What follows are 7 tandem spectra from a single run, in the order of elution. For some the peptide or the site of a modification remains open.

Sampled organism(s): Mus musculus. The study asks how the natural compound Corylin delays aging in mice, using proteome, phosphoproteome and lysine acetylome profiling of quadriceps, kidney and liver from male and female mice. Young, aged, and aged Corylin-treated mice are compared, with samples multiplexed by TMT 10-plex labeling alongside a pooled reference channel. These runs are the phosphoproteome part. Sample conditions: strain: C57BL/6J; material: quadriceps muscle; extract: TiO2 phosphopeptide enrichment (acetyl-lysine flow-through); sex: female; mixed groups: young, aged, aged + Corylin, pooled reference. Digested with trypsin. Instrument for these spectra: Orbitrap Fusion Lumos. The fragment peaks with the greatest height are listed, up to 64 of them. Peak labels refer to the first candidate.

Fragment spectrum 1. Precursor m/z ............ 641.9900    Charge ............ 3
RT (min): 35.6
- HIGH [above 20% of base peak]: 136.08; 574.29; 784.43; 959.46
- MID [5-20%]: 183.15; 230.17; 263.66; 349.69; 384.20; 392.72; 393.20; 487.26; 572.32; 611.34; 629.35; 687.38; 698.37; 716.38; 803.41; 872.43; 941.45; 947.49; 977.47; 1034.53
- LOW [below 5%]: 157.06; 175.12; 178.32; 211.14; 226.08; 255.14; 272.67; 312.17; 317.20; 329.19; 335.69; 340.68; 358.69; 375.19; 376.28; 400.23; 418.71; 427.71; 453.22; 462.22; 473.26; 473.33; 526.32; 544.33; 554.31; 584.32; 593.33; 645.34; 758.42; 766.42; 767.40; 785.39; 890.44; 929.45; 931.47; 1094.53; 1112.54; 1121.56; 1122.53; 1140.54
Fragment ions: 136.08: imm. Y, 157.06: int. S[Dehydrated]S, 175.12: y1, 183.15: int. PI-CO, 211.14: int. PI, 230.17: tag ion, 255.14: y2-NH3, 312.17: y3-NH3, 317.20: b1, 329.19: y3, 392.72: y8²⁺, 400.23: y4, 473.26: b3, 487.26: y5, 544.33: a4, 554.31: b4-H2O, 572.32: b4, 574.29: y6, 611.34: b5-H2O, 629.35: b5, 687.38: y7, 698.37: b6-H2O, 716.38: b6, 766.42: y8-H2O, 767.40: y8-NH3, 784.43: y8, 785.39: b7-H2O, 803.41: b7, 872.43: b8-H2O, 890.44: b8, 947.49: y9, 959.46: b9-H2O, 977.47: b9, 1034.53: y10, 1112.54: a10, 1121.56: y11, 1122.53: b10-H2O, 1140.54: b10
Peptide: [TMT6plex]-SS[Dehydrated]SVGSSSSYPISSAGPR (possible, 40%); alternatively [TMT6plex]-SSS[Dehydrated]VGSSSSYPISSAGPR (possible, 40%)
Too few site-determining ions to place the modification firmly.

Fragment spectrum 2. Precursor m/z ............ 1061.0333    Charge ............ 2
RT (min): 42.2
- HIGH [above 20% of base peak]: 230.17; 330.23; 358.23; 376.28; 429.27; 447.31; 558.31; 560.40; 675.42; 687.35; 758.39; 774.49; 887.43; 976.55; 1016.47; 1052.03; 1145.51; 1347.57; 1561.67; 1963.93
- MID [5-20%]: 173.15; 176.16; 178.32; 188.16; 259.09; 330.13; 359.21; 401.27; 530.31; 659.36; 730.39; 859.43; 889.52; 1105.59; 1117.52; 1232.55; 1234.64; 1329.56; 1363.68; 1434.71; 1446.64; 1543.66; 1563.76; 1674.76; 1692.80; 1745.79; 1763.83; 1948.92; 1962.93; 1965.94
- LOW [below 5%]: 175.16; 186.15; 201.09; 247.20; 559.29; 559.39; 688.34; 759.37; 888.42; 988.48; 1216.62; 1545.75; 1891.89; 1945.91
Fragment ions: 201.09: int. AE, 230.17: tag ion, 259.09: int. EE, 330.13: int. AEE, 330.23: a1, 358.23: b1, 376.28: y1, 401.27: a2, 429.27: b2, 530.31: a3, 558.31: b3, 659.36: a4, 687.35: b4, 730.39: a5, 758.39: b5, 859.43: a6, 887.43: b6, 976.55: y7, 988.48: a7, 1016.47: b7, 1052.03: precursor-H2O²⁺, 1105.59: y8, 1117.52: a8, 1145.51: b8, 1216.62: y9-H2O, 1234.64: y9, 1363.68: y10, 1434.71: y11, 1545.75: y12-H2O, 1563.76: y12, 1692.80: y13, 1745.79: b14, 1763.83: y14
Peptide: [TMT6plex]-QAEEAEEQ[Deamidated]ANTNLSK[TMT6plex] (confident, 99%)
Modifications: a TMT 6/10/11-plex tag on the N-terminus, deamidation on Q8 and a TMT 6/10/11-plex tag on K15; Theoretical neutral mass: 2120.0639 Da; Precursor error: -5.6 ppm; Backbone bonds with an ion: 9 of 14; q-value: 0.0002

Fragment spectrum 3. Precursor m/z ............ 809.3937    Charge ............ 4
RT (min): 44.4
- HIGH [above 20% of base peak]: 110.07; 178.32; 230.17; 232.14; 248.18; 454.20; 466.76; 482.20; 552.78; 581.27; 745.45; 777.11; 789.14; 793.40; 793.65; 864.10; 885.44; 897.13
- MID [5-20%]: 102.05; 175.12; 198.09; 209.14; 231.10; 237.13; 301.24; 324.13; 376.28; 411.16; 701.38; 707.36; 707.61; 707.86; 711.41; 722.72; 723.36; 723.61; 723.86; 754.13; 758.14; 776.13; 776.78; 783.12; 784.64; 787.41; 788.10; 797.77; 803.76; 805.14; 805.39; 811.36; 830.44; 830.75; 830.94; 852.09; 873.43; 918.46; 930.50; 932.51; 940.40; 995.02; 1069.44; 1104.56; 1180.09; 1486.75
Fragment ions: 102.05: imm. E, 110.07: imm. H, 175.12: y1, 198.09: b3-H2O, 230.17: tag ion, 232.14: y2, 324.13: int. GEH, 411.16: int. SGEH, 454.20: a5, 466.76: y6²⁺, 482.20: b5, 552.78: y8²⁺, 581.27: b6, 701.38: int. DK[TMT6plex]NN, 722.72: y15³⁺, 793.40: precursor-CH4SO⁴⁺, 793.65: precursor-CH4SO⁴⁺ isotope, 805.14: precursor-NH3⁴⁺, 805.39: precursor-NH3⁴⁺ isotope, 811.36: b8, 885.44: y19³⁺, 918.46: y20³⁺, 932.51: y6, 940.40: b9, 1069.44: b10, 1104.56: y8
Peptide: ASGEHVTEEEIESLM[Oxidation]K[TMT6plex]DGDK[TMT6plex]NNDGR (probable, 90%)
Modifications: oxidation on M15, a TMT 6/10/11-plex tag on K16 and a TMT 6/10/11-plex tag on K20; Theoretical neutral mass: 3233.5512 Da; Precursor error: -1.7 ppm; Backbone bonds with an ion: 9 of 24; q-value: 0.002

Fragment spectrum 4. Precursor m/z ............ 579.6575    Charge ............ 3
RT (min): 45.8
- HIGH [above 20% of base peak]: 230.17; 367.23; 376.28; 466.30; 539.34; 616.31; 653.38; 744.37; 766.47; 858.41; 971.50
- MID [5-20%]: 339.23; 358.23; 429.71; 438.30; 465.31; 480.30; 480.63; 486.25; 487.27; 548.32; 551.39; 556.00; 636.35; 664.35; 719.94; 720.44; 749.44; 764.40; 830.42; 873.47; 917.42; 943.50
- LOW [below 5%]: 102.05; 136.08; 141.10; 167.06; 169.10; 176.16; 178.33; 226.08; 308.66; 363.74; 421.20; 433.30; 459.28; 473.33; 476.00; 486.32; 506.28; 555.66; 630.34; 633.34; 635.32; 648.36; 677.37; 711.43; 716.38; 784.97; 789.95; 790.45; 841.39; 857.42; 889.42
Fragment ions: 102.05: imm. E, 136.08: imm. Y, 230.17: tag ion, 358.23: b1, 376.28: y1, 459.28: a2, 487.27: b2, 539.34: y2, 616.31: b3, 636.35: y3-NH3, 653.38: y3, 716.38: a4, 744.37: b4, 749.44: y4-NH3, 766.47: y4, 830.42: a5, 841.39: b5-NH3, 858.41: b5, 943.50: a6, 971.50: b6
Peptide: [TMT6plex]-QQ[Deamidated]EQNIINYK[TMT6plex] (probable, 95%)
Modifications: a TMT 6/10/11-plex tag on the N-terminus, deamidation on Q2 and a TMT 6/10/11-plex tag on K10; Theoretical neutral mass: 1735.9510 Da; Precursor error: -0.2 ppm; Backbone bonds with an ion: 9 of 9; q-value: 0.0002

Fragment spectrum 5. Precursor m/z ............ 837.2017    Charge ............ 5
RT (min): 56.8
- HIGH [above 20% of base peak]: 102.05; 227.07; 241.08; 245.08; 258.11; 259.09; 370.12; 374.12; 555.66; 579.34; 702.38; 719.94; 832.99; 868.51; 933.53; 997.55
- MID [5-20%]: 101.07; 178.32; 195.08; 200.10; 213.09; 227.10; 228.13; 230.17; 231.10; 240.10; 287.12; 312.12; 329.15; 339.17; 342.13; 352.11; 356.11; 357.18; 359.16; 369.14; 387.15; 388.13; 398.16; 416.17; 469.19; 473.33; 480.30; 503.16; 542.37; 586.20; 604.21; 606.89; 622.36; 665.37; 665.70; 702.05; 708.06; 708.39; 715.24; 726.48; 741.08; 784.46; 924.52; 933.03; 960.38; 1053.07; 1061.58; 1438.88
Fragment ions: 101.07: imm. Q, 102.05: imm. E, 200.10: int. AQ, 227.10: int. PE, 228.13: int. VQ, 230.17: tag ion, 231.10: int. EE-CO, 240.10: int. QE-H2O, 241.08: int. EE-H2O, 258.11: int. QE, 259.09: int. EE, 329.15: int. EAQ, 339.17: int. EVQ-H2O, 357.18: int. EVQ, 369.14: int. QEE-H2O, 370.12: int. EEE-H2O, 387.15: int. QEE, 388.13: int. EEE, 473.33: y2, 480.30: y8³⁺, 542.37: y5²⁺, 555.66: y10³⁺, 579.34: y11³⁺, 606.89: y6²⁺, 622.36: y12³⁺, 665.37: y13³⁺, 665.70: y13³⁺ isotope, 708.06: y14³⁺, 708.39: y14³⁺ isotope, 719.94: y8²⁺, 726.48: y4, 741.08: y15³⁺, 784.46: y9²⁺, 832.99: y10²⁺, 868.51: y11²⁺, 924.52: y12-NH3²⁺, 933.03: y12²⁺, 933.53: y12²⁺ isotope, 997.55: y13²⁺, 1053.07: y14-NH3²⁺, 1061.58: y14²⁺, 1438.88: y8
Peptide: [TMT6plex]-EQY[Phospho]EEEEEAQEEEVQEEAPEPEEK[TMT6plex]PRPK[TMT6plex] (probable, 90%)
Modifications: a TMT 6/10/11-plex tag on the N-terminus, phosphorylation on Y3, a TMT 6/10/11-plex tag on K24 and a TMT 6/10/11-plex tag on K28; Theoretical neutral mass: 4180.9458 Da; Precursor error: +6.3 ppm; Backbone bonds with an ion: 12 of 27; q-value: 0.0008

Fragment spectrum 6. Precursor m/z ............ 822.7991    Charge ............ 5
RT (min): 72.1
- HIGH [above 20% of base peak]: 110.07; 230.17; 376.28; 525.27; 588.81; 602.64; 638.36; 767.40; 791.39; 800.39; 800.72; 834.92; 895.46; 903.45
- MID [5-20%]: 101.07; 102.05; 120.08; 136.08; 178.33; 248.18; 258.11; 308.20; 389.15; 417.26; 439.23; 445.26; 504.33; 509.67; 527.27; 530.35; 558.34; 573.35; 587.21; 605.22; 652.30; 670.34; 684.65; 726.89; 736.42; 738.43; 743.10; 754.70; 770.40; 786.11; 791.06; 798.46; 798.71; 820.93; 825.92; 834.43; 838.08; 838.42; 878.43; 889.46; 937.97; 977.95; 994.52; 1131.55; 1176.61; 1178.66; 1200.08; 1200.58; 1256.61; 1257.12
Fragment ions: 101.07: imm. Q, 102.05: imm. E, 110.07: imm. H, 136.08: imm. Y, 230.17: tag ion, 258.11: int. QE, 308.20: int. PPL, 376.28: y1, 389.15: int. PGSM[Oxidation], 439.23: y5-H2O²⁺, 445.26: int. PPLH, 525.27: y2, 558.34: int. PPLHI, 588.81: b6²⁺, 602.64: b11³⁺, 605.22: int. PGSM[Oxidation]SE, 638.36: y3, 652.30: b12³⁺, 670.34: b7²⁺, 684.65: b13³⁺, 726.89: b8²⁺, 754.70: b15³⁺, 767.40: y4, 770.40: b9²⁺, 800.39: b16³⁺, 800.72: b16³⁺ isotope, 825.92: b10-H2O²⁺, 834.92: b10²⁺, 838.08: b17³⁺, 838.42: b17³⁺ isotope, 878.43: y5-NH3, 895.46: y5, 903.45: b11²⁺, 977.95: b12²⁺, 994.52: y6, 1131.55: b15²⁺, 1176.61: b6, 1200.08: b16²⁺, 1200.58: b16²⁺ isotope, 1256.61: b17²⁺, 1257.12: b17²⁺ isotope
Peptide: [TMT6plex]-ESEK[TMT6plex]EN[Deamidated]YLSEHC[Methylthio]PPLHIPGSM[Oxidation]SEVQELC[Methylthio]K[TMT6plex] (likely, 70%); alternatively [TMT6plex]-ESEK[TMT6plex]EN[Deamidated]YLSEHC[Methylthio]PPLHIP[Oxidation]GSMSEVQELC[Methylthio]K[TMT6plex] (unlikely, 25%)
Too few site-determining ions to place the modification firmly.

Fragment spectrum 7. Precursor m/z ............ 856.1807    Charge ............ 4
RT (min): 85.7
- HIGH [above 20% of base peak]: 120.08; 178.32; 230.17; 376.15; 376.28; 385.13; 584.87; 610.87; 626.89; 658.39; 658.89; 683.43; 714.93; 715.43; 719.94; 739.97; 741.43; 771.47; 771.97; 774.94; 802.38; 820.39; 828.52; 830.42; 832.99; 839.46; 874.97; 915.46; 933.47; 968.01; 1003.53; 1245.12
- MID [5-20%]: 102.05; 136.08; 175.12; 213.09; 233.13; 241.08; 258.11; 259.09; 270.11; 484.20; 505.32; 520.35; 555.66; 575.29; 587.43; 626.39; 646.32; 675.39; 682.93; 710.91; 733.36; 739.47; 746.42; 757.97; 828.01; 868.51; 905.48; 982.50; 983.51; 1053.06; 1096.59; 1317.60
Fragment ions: 102.05: imm. E, 230.17: tag ion, 258.11: int. AGE, 270.11: int. PN[Deamidated]G, 376.28: y1, 385.13: int. PN[Deamidated]GD, 484.20: int. PN[Deamidated]GDV, 505.32: y2, 575.29: b3, 610.87: y7²⁺, 646.32: b4, 675.39: y8²⁺, 710.91: y9²⁺, 733.36: b5, 746.42: y10²⁺, 774.94: y11²⁺, 802.38: b6-H2O, 820.39: b6, 830.42: y21³⁺, 839.46: y12²⁺, 874.97: y13²⁺, 905.48: a7, 915.46: b7-H2O, 933.47: b7, 968.01: y15²⁺, 1003.53: y16²⁺, 1053.06: y17²⁺, 1245.12: y21²⁺, 1317.60: b11
Peptide: [TMT6plex]-SEEASSLPN[Deamidated]GDVAGEAEGAAEGTEK[TMT6plex]AEK[TMT6plex] (probable, 95%)
Modifications: a TMT 6/10/11-plex tag on the N-terminus, deamidation on N9, a TMT 6/10/11-plex tag on K25 and a TMT 6/10/11-plex tag on K28; Theoretical neutral mass: 3420.6989 Da; Precursor error: -1.5 ppm; Backbone bonds with an ion: 17 of 27; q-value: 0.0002